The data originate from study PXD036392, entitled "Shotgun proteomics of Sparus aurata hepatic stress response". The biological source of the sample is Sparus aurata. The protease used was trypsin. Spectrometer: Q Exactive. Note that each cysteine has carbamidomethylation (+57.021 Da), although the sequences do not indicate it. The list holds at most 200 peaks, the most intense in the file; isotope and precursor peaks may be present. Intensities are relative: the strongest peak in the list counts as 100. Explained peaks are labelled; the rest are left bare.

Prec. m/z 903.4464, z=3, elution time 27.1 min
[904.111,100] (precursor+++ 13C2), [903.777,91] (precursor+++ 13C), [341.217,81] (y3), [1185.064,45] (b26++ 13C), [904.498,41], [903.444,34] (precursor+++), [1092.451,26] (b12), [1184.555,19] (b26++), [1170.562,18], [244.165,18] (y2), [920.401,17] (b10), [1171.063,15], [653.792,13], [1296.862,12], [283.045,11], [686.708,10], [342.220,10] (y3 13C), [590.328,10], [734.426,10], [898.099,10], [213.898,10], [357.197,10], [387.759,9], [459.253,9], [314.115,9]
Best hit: RSAASTGSSDGDGRPPVSPVSPSGSAPPK - 60%
Neutral mass: 2707.317 Da